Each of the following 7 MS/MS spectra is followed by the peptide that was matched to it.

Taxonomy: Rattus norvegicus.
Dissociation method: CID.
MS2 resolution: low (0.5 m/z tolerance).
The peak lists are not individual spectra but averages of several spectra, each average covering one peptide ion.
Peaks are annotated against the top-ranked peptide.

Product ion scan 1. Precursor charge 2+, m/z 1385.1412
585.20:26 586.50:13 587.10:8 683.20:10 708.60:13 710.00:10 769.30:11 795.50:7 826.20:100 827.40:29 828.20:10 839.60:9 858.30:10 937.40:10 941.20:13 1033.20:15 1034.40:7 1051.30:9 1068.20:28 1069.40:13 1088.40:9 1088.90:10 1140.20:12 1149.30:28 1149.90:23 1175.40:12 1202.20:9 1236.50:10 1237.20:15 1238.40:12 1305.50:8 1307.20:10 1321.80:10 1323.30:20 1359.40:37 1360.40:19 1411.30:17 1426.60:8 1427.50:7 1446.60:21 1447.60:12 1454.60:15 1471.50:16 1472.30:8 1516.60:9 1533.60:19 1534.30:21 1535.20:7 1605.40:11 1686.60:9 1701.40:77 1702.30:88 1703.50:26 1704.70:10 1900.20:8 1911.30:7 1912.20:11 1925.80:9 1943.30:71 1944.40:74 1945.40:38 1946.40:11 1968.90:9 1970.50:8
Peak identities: y(5) (585.20) | y(7) (769.30) | y(8) (826.20) | b(10) (858.30) | b(11)-18 (937.40) | y(9) (941.20) | b(12)-17 (1051.30) | b(12) (1068.20) | y(10) (1088.40) | y(11) (1175.40) | b(14) (1236.50) | b(15)-18 (1305.50) | b(15) (1323.30) | y(13) (1359.40) | y(13) 13C (1360.40) | y(14) (1446.60) | y(14) 13C (1447.60) | y(15) (1533.60) | y(17) (1701.40) | y(17) 13C (1702.30) | b(21)-18 (1925.80) | y(20) (1968.90)
Best candidate: GGPFNPSSGGPLPASSPSSFDGPSPPDTR
Match probability: 0.90
Runners-up: none in contention
Backbone bonds with an ion: 12 of 28
Organism: Rattus norvegicus

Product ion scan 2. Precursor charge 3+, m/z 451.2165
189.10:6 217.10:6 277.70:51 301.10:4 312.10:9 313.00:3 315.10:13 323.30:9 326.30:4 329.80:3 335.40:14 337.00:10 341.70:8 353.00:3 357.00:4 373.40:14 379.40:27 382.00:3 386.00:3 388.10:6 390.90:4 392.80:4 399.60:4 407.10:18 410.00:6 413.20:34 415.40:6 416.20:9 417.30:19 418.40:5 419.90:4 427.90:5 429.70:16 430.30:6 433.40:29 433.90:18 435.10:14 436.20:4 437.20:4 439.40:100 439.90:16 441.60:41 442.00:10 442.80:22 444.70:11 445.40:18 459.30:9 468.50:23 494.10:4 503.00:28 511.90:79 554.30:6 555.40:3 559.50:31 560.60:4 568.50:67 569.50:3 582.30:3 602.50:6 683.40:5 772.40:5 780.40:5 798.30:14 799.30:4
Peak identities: a(2) (189.10) | b(2) (217.10) | b(5)^2+ or y(5)^2+ (277.70) | b(3)-18 (312.10) | y(6)^2+ (335.40) | y(10)^3+ (379.40) | y(11)^3+ (413.20) | y(4) or b(4) (417.30) | parent-18^3+ (445.40) | b(8)-18^2+ or y(8)-18^2+ (459.30) | y(8)^2+ or b(8)^2+ (468.50) | y(9)^2+ (511.90) | y(10)-18^2+ (559.50) | y(10)^2+ (568.50) | b(6) (683.40) | b(7) or y(7) (798.30)
Best candidate: DTLSHEDHGKGR
Match probability: 0.99
Runners-up: none in contention
Backbone bonds with an ion: 4 of 11
Organism: Rattus norvegicus

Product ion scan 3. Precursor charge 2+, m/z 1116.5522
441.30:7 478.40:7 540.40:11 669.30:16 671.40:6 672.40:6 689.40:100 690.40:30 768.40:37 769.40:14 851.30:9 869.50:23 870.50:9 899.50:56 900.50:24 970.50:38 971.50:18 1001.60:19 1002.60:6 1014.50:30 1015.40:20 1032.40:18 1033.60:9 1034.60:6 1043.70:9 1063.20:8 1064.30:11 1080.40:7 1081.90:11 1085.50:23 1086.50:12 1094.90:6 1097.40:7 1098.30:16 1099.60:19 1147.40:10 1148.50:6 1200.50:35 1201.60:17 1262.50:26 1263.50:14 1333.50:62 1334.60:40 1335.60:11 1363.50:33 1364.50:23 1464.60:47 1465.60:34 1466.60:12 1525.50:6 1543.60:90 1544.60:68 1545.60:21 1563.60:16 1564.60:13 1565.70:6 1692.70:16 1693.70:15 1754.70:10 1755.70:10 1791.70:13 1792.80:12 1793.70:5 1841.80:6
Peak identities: b(4) (441.30) | y(4) (478.40) | b(5) (540.40) | b(6) (669.30) | y(6)-18 (671.40) | y(6) (689.40) | y(6) 13C (690.40) | b(7) (768.40) | b(7) 13C (769.40) | b(8)-18 (851.30) | b(8) (869.50) | b(8) 13C (870.50) | y(8) (899.50) | y(8) 13C (900.50) | y(9) (970.50) | y(9) 13C (971.50) | y(18)^2+ or b(9)-18 (1014.50) | b(9) (1032.40) | b(9) 13C (1033.60) | b(19)^2+ (1043.70) | y(10) (1085.50) | y(10) 13C (1086.50) | b(10) (1147.40) | b(10) 13C (1148.50) | y(11) (1200.50) | y(11) 13C (1201.60) | b(11) (1262.50) | b(11) 13C (1263.50) | b(12) (1333.50) | b(12) 13C (1334.60) | y(12) (1363.50) | y(12) 13C (1364.50) | y(13) (1464.60) | y(13) 13C (1465.60) | b(14)-18 (1525.50) | b(14) (1543.60) | b(14) 13C (1544.60) | y(14) (1563.60) | y(14) 13C (1564.60) | y(15) (1692.70) | y(15) 13C (1693.70) | b(16) (1754.70) | b(16) 13C (1755.70) | y(16) (1791.70) | y(16) 13C (1792.80) | b(17) (1841.80)
Best candidate: GFHVVEVTYDDAPIPNSPFK
Match probability: 0.99
Runners-up: none in contention
Backbone bonds with an ion: 13 of 19

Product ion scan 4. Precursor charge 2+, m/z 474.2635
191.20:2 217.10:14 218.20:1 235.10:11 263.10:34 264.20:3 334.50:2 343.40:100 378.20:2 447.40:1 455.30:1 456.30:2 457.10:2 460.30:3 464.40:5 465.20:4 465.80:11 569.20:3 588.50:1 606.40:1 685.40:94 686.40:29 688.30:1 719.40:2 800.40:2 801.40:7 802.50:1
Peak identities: a(2) (235.10) | b(2) (263.10) | y(6)^2+ (343.40) | y(4) (460.30) | y(6) (685.40) | y(6) 13C (686.40) | b(6) (688.30) | y(7) (800.40) | b(7) (801.40) | b(7) 13C (802.50)
Best candidate: FDPQTVLK
Match probability: 0.99
Runners-up: none in contention
Backbone bonds with an ion: 5 of 7
Organism: Rattus norvegicus

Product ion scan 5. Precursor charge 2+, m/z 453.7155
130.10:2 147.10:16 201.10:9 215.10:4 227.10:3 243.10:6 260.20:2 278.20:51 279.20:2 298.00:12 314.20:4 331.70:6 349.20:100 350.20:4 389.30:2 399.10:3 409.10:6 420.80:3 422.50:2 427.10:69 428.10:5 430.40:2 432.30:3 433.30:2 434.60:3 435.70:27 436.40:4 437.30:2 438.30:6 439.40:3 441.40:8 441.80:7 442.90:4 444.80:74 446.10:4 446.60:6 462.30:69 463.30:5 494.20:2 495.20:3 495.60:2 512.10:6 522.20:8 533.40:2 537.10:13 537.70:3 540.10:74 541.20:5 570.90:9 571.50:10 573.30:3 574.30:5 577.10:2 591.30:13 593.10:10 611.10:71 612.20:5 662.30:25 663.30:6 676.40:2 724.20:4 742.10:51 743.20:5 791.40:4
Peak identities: y(1)-17 (130.10) | y(1) (147.10) | b(2)-18 (227.10) | y(2)-18 (260.20) | y(2) (278.20) | b(3)-18 (298.00) | y(6)^2+ (331.70) | y(3) (349.20) | y(3) 13C (350.20) | b(4)-18 (427.10) | b(4)-18 13C (428.10) | parent-18^2+ (444.80) | y(4) (462.30) | y(4) 13C (463.30) | y(5)-18 (573.30) | y(5)-17 (574.30) | y(5) (591.30) | y(6) (662.30) | y(6) 13C (663.30)
Best candidate: EDAELAMK
Match probability: 0.99
Runners-up: none in contention
Backbone bonds with an ion: 6 of 7
Organism: Rattus norvegicus

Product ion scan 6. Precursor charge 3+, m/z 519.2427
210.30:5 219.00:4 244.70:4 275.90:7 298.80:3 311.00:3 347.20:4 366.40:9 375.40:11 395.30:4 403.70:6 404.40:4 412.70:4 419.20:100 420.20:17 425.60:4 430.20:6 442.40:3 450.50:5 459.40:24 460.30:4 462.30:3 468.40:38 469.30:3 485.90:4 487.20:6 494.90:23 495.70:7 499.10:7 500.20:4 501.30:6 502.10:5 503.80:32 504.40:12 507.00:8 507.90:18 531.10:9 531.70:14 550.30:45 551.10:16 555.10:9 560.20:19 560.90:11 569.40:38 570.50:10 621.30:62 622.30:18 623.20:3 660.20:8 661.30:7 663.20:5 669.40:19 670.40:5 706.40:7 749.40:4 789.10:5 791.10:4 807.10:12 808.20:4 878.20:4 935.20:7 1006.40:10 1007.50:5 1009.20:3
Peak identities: b(6)-18^2+ (366.40) | b(6)^2+ (375.40) | y(7)^2+ (404.40) | y(8)-18^2+ (459.40) | y(8)^2+ (468.40) | y(9)-18^2+ (494.90) | y(9)^2+ (503.80) | y(5) (531.10) | b(4) (550.30) | b(5) (621.30) | b(5) 13C (622.30) | b(6) (749.40) | b(7) (878.20) | y(9) (1006.40) | y(9) 13C (1007.50)
Best candidate: DYRDAQEFAADVR
Match probability: 0.95
Runners-up: none in contention
Backbone bonds with an ion: 5 of 12
Organism: Rattus norvegicus

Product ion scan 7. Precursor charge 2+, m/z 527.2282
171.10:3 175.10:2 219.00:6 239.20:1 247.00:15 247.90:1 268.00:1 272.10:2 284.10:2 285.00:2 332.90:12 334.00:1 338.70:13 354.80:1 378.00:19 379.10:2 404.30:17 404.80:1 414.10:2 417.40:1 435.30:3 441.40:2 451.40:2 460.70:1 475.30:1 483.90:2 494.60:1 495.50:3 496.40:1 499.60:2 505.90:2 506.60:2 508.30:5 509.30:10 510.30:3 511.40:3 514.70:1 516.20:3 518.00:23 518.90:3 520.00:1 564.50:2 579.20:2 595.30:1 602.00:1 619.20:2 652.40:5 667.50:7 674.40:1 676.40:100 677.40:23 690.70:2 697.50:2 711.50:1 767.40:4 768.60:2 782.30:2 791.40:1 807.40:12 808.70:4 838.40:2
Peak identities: a(2) (219.00) | b(2) (247.00) | y(2) (272.10) | y(6)^2+ (338.70) | b(3) (378.00) | b(3) 13C (379.10) | y(7)^2+ (404.30) | y(3) (435.30) | parent-18^2+ (518.00) | y(5) (579.20) | y(6) (676.40) | y(6) 13C (677.40) | b(7) (782.30) | y(7) (807.40)
Best candidate: DMMPGSYPR
Match probability: 0.99
Runners-up: none in contention
Backbone bonds with an ion: 5 of 8